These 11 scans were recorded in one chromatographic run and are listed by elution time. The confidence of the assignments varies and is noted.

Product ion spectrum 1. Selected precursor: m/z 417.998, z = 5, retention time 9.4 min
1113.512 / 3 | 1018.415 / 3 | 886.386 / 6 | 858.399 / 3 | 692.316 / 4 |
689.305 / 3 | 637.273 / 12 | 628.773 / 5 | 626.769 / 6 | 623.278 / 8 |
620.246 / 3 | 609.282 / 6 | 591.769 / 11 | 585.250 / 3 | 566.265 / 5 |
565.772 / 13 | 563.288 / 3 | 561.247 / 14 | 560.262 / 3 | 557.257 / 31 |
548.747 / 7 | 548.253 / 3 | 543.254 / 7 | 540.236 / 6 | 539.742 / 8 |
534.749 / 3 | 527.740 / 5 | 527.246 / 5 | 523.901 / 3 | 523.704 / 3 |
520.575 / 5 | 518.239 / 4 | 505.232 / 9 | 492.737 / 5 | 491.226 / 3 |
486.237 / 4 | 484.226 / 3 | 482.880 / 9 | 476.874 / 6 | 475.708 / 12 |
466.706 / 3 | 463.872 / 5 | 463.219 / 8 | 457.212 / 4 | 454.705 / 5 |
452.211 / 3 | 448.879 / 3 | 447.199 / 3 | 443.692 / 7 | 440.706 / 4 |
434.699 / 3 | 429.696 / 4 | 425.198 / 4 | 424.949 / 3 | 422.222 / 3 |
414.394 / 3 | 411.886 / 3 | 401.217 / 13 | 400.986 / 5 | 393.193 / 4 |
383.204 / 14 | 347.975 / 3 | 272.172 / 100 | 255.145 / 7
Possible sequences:
#1 AATQEELSHGHVHGPGGHAHG (0.60)
#2 none of these (0.40)
Fragment matches: 689.31 y8, 463.22 y10++, 560.26 y12++, 486.24 y15+++, 484.23 b9++, 475.71 b9-NH3++, 414.39 precursor-H2O^5

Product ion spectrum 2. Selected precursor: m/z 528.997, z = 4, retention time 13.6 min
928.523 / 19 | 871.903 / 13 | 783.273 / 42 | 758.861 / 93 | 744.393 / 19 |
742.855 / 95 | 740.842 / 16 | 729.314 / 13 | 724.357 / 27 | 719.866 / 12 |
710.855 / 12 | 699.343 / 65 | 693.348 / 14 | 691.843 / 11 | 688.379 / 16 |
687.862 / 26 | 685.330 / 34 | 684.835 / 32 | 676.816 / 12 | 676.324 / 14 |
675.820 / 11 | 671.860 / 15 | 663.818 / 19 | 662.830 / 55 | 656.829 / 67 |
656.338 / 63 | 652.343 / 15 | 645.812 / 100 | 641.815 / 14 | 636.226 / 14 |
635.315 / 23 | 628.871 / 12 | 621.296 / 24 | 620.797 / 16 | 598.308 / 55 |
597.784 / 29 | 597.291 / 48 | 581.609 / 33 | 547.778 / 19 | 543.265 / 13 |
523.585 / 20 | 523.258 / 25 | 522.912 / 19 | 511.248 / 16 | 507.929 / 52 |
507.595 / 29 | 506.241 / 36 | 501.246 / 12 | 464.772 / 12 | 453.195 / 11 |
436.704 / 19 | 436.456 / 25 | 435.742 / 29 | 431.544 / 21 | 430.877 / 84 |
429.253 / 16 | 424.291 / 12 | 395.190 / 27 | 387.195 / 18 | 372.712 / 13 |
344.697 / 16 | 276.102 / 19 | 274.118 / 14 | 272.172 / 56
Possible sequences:
#1 AMPAPEPEPPAHDDRTEPR (0.90)
Modifications: none; Chemical formula: C89H137N27O31S; Monoisotopic mass: 2111.9695 Da; Cleavages seen: 6 of 18
Fragment matches: 272.17 y2, 387.20 y6++, 597.29 y10++, 645.81 y11++, 430.88 y11+++, 758.86 y13++, 506.24 y13+++, 871.90 y15++, 581.61 y15+++, 676.32 b7-H2O, 395.19 internal PAPE, 453.20 internal PEPE

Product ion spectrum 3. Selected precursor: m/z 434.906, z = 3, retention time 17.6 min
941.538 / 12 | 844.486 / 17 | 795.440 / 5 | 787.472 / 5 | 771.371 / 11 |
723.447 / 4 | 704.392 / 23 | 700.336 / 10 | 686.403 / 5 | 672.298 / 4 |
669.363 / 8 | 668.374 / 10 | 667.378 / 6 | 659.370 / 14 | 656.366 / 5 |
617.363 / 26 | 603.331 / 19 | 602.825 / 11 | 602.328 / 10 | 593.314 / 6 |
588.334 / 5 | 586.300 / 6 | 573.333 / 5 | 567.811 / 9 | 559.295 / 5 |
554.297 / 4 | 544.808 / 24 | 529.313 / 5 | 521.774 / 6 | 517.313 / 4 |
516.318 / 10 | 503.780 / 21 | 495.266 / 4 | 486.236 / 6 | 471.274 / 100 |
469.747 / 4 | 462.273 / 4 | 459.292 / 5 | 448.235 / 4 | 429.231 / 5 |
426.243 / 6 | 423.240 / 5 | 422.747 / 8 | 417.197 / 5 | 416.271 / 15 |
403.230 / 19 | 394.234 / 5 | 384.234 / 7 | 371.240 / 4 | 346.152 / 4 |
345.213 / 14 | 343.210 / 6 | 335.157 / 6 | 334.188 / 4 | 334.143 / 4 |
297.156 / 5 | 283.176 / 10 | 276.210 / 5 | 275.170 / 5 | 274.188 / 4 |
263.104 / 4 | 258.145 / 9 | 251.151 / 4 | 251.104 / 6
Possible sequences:
#1 VDFPGKAEALQK (0.99)
Modifications: none; Chemical formula: C59H95N15O18; Monoisotopic mass: 1301.6980 Da; Cleavages seen: 9 of 11
Fragment matches: 275.17 y2, 459.29 y4, 588.33 y5, 659.37 y6, 787.47 y7, 394.23 y7++, 844.49 y8, 422.75 y8++, 941.54 y9, 471.27 y9++, 544.81 y10++, 602.33 y11++, 258.15 y2-NH3, 462.27 y9-H2O++, 593.31 y11-H2O++, 429.23 precursor-NH3+++, 283.18 internal PGK, 602.83 y11++ iso1

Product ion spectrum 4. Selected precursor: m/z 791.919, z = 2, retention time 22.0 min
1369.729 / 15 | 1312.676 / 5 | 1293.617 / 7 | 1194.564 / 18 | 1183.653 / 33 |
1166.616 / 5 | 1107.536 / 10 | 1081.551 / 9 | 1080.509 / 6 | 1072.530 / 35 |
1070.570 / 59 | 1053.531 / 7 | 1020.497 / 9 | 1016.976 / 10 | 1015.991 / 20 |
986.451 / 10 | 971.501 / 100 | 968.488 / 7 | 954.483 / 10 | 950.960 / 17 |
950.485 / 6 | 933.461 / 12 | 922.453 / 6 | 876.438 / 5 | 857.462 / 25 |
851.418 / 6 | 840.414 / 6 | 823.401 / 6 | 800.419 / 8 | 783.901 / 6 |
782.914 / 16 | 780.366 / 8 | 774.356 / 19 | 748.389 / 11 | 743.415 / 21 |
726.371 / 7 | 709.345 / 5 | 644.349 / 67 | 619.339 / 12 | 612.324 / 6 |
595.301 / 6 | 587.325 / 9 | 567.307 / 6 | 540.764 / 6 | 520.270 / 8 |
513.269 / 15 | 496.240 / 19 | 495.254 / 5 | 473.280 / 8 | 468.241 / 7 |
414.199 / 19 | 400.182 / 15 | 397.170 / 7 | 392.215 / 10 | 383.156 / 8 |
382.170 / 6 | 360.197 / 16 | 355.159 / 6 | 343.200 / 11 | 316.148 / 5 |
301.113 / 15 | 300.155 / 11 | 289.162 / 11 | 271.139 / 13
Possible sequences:
#1 VNGELVNNVGNLANR (0.95)
Modifications: none; Chemical formula: C65H111N23O23; Monoisotopic mass: 1581.8223 Da; Cleavages seen: 12 of 14
Fragment matches: 289.16 y2, 360.20 y3, 473.28 y4, 587.33 y5, 644.35 y6, 743.42 y7, 857.46 y8, 971.50 y9, 1070.57 y10, 1183.65 y11, 1312.68 y12, 1369.73 y13, 271.14 b3, 400.18 b4, 513.27 b5, 612.32 b6, 726.37 b7, 840.41 b8, 954.48 y9-NH3, 1053.53 y10-NH3, 1166.62 y11-NH3, 382.17 b4-H2O, 383.16 b4-NH3, 495.25 b5-H2O, 496.24 b5-NH3, 595.30 b6-NH3, 709.35 b7-NH3, 823.40 b8-NH3, 922.45 b9-NH3, 782.91 precursor-H2O++, 300.16 internal GEL, 301.11 internal NGE, 414.20 internal NGEL

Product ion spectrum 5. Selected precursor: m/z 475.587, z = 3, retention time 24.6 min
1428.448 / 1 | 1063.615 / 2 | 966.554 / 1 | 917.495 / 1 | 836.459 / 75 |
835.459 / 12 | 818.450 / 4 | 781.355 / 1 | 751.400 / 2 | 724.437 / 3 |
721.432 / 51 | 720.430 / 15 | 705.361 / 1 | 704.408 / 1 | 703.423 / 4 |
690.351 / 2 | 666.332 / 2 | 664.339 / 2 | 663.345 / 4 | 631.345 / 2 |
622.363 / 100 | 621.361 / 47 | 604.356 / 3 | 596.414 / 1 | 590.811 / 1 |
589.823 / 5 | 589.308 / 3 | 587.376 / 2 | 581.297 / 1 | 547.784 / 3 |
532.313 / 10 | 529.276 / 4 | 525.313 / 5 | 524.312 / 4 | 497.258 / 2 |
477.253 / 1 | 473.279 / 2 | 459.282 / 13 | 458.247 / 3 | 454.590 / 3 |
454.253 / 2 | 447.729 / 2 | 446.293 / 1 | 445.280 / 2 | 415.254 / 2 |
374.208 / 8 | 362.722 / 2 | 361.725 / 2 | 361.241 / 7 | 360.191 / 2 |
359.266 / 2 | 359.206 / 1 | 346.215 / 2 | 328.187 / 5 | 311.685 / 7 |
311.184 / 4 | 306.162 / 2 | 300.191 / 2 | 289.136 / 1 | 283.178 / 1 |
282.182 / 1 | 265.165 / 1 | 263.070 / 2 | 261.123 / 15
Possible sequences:
#1 VM[+15.9949]DPELHIDLVK (0.90)
Modifications: oxidation on M2; Chemical formula: C63H105N15O20S; Monoisotopic mass: 1423.7381 Da; Cleavages seen: 7 of 11
Fragment matches: 359.27 y3, 587.38 y5, 724.44 y6, 362.72 y6++, 966.55 y8, 1063.62 y9, 532.31 y9++, 589.82 y10++, 663.35 y11++, 631.35 y11-CH4SO++, 454.25 precursor-CH4SO+++, 454.59 precursor-CH4SO+++ iso1
Likely interfering peptide: IDVPYITK, 2+, precursor 474.77. Ions: 328.19 b3, 524.31 y4, 621.36 y5, 720.43 y6, 835.46 y7

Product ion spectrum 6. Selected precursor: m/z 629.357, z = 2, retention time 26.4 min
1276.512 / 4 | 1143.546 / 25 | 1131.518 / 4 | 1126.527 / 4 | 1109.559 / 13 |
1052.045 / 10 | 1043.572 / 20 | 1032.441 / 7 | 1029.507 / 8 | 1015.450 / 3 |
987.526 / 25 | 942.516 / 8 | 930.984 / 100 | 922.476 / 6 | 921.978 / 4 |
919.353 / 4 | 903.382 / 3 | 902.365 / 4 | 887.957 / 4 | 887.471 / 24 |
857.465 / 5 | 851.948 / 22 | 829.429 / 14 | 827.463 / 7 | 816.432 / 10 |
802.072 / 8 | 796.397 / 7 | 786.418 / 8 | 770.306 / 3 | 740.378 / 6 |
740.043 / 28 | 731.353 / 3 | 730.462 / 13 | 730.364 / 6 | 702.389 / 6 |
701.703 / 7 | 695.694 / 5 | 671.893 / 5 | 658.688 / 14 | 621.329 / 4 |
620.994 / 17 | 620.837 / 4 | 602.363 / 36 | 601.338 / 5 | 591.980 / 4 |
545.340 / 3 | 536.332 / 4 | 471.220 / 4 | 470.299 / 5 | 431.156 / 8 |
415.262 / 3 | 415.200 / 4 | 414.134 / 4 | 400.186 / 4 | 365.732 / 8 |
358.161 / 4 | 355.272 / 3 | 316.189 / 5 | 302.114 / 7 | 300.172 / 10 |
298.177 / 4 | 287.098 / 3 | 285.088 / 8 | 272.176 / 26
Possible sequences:
#1 TITLVESELPR (0.90)
Modifications: none; Chemical formula: C55H96N14O19; Monoisotopic mass: 1256.6976 Da; Cleavages seen: 6 of 10
Fragment matches: 272.18 y2, 601.34 y5, 730.36 y6, 829.43 y7, 942.52 y8, 1043.57 y9, 316.19 b3, 298.18 b3-H2O, 620.84 precursor-NH3++

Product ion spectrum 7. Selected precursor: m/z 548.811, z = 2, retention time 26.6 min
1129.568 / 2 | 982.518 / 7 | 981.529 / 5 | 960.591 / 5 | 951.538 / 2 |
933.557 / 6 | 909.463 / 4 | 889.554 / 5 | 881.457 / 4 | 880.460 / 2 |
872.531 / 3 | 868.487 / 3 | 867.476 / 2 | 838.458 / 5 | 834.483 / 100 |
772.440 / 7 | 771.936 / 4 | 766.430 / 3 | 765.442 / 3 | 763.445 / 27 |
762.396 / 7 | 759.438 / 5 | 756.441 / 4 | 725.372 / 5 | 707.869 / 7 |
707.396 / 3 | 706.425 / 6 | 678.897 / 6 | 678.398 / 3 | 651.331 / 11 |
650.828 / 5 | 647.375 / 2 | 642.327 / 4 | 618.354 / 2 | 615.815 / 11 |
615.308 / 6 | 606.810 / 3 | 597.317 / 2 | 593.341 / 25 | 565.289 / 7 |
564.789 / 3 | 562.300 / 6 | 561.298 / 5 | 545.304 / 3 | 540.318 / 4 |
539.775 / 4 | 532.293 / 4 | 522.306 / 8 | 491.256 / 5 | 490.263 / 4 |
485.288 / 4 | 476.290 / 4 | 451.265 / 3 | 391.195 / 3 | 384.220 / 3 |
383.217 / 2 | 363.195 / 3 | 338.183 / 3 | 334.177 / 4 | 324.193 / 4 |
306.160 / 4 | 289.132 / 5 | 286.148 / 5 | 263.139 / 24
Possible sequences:
#1 YVAKAELFR (0.85)
#2 none of these (0.15)
Modifications: none; Chemical formula: C52H81N13O13; Monoisotopic mass: 1095.6077 Da; Cleavages seen: 3 of 8
Fragment matches: 763.45 y6, 834.48 y7, 933.56 y8, 263.14 b2, 334.18 b3
Likely interfering peptide: HAQLFQLLK, 2+, precursor 549.33. Ions: 597.32 b5, 725.37 b6, 838.46 b7, 889.55 y7, 951.54 b8, 960.59 y8

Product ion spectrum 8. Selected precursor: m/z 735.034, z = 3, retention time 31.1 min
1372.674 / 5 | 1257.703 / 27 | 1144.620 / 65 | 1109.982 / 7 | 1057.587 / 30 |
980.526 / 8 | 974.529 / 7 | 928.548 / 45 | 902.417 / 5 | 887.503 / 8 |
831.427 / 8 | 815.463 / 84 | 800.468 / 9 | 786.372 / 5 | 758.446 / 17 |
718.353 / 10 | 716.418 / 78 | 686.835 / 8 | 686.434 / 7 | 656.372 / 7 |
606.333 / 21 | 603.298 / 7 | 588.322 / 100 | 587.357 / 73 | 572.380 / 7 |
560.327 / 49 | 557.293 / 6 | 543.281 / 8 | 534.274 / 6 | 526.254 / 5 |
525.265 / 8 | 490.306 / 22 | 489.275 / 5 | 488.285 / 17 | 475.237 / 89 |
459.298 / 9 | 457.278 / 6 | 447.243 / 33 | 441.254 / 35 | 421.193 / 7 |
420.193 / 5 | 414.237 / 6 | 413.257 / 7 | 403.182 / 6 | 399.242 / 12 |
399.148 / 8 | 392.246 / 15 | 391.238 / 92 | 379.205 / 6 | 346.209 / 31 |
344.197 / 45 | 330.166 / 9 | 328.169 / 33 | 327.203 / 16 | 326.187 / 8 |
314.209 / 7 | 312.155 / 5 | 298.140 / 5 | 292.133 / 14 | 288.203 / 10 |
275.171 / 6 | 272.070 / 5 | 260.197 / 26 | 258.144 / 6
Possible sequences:
#1 LMLGSSELPDADSSNVVAEIR (0.90)
Modifications: none; Chemical formula: C92H155N25O35S; Monoisotopic mass: 2202.0838 Da; Cleavages seen: 8 of 20
Fragment matches: 288.20 y2, 488.29 y4, 587.36 y5, 800.47 y7, 887.50 y8, 974.53 y9, 1372.67 y13, 686.84 y13++, 718.35 b7, 831.43 b8, 399.24 y3-H2O

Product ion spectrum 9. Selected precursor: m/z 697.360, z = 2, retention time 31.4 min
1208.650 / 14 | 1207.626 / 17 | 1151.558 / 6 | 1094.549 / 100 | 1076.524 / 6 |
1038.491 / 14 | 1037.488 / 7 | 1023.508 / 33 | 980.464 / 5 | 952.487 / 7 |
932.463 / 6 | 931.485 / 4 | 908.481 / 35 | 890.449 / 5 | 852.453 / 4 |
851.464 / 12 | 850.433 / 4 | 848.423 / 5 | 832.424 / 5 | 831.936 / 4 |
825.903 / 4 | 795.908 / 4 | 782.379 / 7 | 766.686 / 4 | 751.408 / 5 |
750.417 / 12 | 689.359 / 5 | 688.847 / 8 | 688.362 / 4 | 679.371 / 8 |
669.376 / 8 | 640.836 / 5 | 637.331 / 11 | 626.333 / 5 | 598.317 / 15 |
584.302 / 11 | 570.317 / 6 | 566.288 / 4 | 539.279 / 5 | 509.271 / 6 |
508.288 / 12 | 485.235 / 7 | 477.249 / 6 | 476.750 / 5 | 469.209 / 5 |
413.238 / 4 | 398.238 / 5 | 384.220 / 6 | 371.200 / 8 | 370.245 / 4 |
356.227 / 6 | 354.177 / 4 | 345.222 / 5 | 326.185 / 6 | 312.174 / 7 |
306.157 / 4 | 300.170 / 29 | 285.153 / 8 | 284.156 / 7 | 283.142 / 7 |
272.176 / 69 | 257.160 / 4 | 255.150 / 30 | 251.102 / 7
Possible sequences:
#1 WLADGTLEYLGR (0.99)
Modifications: none; Chemical formula: C64H96N16O19; Monoisotopic mass: 1392.7038 Da; Cleavages seen: 9 of 11
Fragment matches: 345.22 y3, 508.29 y4, 637.33 y5, 750.42 y6, 851.46 y7, 908.48 y8, 1023.51 y9, 1094.55 y10, 1207.63 y11, 300.17 b2, 1076.52 y10-H2O, 272.18 a2, 688.36 precursor-H2O++, 688.85 precursor-NH3++

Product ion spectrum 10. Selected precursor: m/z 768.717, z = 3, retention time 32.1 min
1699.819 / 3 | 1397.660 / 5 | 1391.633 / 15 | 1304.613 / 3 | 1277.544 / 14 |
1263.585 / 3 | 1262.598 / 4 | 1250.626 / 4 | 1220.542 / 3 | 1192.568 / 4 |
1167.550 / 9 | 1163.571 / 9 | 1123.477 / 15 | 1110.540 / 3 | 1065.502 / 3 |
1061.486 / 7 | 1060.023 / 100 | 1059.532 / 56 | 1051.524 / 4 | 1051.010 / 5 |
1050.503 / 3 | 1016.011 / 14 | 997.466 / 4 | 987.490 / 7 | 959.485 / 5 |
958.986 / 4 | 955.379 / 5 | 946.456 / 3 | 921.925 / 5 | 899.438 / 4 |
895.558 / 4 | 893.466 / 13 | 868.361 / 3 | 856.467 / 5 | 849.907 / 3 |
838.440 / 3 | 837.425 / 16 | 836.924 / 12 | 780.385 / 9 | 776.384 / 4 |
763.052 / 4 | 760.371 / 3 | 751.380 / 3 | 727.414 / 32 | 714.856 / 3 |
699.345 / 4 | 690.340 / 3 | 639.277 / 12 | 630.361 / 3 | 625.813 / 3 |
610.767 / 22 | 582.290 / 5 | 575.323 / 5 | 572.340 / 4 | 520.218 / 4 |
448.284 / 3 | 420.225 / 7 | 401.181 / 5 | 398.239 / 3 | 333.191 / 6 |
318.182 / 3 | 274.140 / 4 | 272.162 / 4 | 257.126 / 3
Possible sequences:
#1 SVSGGMLLMDRDSVEPPLSWK (0.99)
Modifications: none; Chemical formula: C100H162N26O32S2; Monoisotopic mass: 2303.1290 Da; Cleavages seen: 14 of 20
Fragment matches: 333.19 y2, 420.23 y3, 630.36 y5, 727.41 y6, 856.47 y7, 714.86 y12++, 780.39 y13++, 836.92 y14++, 893.47 y15++, 958.99 y16++, 987.49 y17++, 1016.01 y18++, 1059.53 y19++, 274.14 b3, 1262.60 b12, 838.44 y7-H2O, 1050.50 y19-H2O++, 1051.01 y19-NH3++, 763.05 precursor-NH3+++, 837.43 y14++ iso1, 959.49 y16++ iso1

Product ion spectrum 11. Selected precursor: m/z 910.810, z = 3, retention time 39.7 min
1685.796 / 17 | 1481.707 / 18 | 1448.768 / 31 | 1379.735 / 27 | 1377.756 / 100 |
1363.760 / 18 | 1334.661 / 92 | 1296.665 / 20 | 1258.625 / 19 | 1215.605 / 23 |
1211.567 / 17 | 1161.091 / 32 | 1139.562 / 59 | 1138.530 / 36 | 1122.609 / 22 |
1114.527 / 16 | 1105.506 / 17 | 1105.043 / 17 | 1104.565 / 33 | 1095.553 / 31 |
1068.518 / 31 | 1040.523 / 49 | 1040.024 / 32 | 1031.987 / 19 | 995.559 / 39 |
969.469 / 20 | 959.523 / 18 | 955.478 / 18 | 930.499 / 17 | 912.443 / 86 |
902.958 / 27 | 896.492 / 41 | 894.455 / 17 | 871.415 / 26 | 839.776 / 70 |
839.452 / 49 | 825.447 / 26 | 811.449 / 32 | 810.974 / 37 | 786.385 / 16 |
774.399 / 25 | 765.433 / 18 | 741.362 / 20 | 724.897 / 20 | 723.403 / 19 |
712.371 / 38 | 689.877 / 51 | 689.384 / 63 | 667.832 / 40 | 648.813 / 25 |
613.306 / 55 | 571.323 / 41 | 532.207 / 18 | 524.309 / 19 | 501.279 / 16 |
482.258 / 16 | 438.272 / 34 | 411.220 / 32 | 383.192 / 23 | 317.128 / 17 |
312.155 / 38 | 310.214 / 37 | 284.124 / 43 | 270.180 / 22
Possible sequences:
#1 DVPVLQGLDMDVAPGEVVALVGHSGAGK (0.90)
Modifications: none; Chemical formula: C119H196N32O39S; Monoisotopic mass: 2729.4058 Da; Cleavages seen: 11 of 27
Fragment matches: 613.31 y7, 712.37 y8, 825.45 y9, 896.49 y10, 995.56 y11, 1377.76 y15, 689.38 y15++, 1448.77 y16, 724.90 y16++, 1040.02 y22++, 312.16 b3, 411.22 b4, 524.31 b5, 765.43 y17-H2O++, 1095.55 y23-NH3++, 270.18 internal VVA, 284.12 internal PGE, 310.21 internal PVL, 383.19 internal DVAP, 438.27 internal PVLQ, 482.26 internal PGEVV, 1040.52 y22++ iso1

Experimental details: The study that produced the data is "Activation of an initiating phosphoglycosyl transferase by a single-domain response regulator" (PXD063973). organism=Myxococcus xanthus DK 1622. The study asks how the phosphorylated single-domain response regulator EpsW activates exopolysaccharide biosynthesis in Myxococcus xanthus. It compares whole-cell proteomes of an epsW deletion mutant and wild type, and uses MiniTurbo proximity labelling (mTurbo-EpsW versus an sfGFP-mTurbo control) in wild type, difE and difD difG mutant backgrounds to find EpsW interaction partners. Experimental condition: strain: DK1622 background; material: cells. Digestion enzyme: trypsin. Acquired on Orbitrap Exploris 480 with HCD.